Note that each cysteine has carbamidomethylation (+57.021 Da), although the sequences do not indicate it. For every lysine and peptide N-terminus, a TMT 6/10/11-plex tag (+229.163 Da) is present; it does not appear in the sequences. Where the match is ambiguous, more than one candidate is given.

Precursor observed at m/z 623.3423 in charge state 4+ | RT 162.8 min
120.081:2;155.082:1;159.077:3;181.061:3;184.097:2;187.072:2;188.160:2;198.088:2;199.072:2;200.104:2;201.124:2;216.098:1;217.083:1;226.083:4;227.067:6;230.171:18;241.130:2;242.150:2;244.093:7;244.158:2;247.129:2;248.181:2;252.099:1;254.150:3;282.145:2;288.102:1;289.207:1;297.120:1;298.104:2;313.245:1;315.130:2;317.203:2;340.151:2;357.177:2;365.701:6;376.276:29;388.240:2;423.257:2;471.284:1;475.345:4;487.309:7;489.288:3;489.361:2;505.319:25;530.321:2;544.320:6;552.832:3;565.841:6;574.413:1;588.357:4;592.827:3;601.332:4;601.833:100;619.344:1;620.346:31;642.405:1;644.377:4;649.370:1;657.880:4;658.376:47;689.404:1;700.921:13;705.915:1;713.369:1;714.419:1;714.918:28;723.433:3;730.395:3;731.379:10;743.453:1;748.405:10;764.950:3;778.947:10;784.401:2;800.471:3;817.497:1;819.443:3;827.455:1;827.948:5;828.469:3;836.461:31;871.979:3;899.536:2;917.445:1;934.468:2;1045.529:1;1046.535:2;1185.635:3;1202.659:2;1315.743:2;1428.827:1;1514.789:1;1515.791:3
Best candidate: SATVTRLEDLLQDAQDEK [99%]
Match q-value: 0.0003
Organism: Homo sapiens
Marked peaks:
159.077 internal-DA-CO
187.072 internal-DA
200.104 internal-AQ
201.124 internal-TV
216.098 internal-QD-CO
230.171 tag ion
242.150 internal-LQ
244.093 internal-QD
244.158 y2-H2O(2+)
289.207 a1
315.130 internal-QDA
317.203 b1
357.177 internal-LQD
365.701 y4-H2O(2+)
376.276 y1
388.240 b2
423.257 b6(2+)
487.309 y2-H2O
489.288 b3
505.319 y2
544.320 b8(2+)
588.357 b4
592.827 b9-H2O(2+)
601.833 b9(2+)
620.346 y3
649.370 b10-H2O(2+)
658.376 b10(2+)
689.404 b5
705.915 b11-H2O(2+)
714.918 b11(2+)
730.395 y4-H2O
731.379 y4-NH3
748.405 y4
778.947 b12(2+)
819.443 y5
827.455 b13-H2O(2+)
827.948 b13-NH3(2+)
836.461 b13(2+)
871.979 b14(2+)
917.445 y6-NH3
934.468 y6
1185.635 b9-NH3
1202.659 b9
1315.743 b10
1428.827 b11

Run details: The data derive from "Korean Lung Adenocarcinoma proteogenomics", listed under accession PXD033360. The sample was prepared from Homo sapiens. Sample details: material: lung tissue; clinical group: never-smoker lung adenocarcinoma without EGFR or ALK alteration; extract: tryptic peptides, high-pH reversed-phase fraction, global proteome; fraction: 11. The enzyme used for digestion was trypsin. The peptide ions were fragmented by HCD; the mass spectrometer was Q Exactive.